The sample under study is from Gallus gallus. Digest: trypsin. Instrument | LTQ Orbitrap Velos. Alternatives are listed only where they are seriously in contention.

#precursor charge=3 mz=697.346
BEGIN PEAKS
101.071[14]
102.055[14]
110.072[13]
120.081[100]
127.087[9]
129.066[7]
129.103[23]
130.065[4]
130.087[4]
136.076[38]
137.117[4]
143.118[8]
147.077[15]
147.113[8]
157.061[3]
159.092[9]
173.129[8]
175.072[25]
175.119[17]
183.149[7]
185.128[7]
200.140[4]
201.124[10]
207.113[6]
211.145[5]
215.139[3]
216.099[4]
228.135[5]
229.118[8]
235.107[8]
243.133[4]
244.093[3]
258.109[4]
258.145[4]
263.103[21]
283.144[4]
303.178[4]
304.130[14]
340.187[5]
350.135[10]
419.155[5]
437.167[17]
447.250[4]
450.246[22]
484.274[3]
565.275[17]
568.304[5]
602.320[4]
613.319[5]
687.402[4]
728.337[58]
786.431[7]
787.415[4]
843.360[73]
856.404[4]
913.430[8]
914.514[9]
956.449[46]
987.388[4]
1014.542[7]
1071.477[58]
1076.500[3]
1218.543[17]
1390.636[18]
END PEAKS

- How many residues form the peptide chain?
  Number of residues: 17.

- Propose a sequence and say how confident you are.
  K[Label:13C(6)15N(2)]FYPLEIDYGQDEEAVR[Label:13C(6)15N(4)]
Assignment confidence: 99%
Other contenders: none

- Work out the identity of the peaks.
  y1+ (185.128), y4+ (484.274), y5+ (613.319), y6+ (728.337), y7+ (856.404), y8+ (913.430), y9+ (1076.500), b3+ (447.250), b6+ (786.431), b8+ (1014.542), int PLE (340.187), int PLEID (568.304), imm(Q) (101.071), imm(E) (102.055), imm(F) (120.081), imm(Y) (136.076)

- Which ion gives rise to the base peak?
  Ion imm(F) is the peak at m/z 120.081: the immonium ion of phenylalanine.

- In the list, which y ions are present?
  y1, y4, y5, y6, y7, y8 and y9.

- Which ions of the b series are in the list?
  b3, b6 and b8.

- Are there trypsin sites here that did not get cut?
  Missed cleavages: none.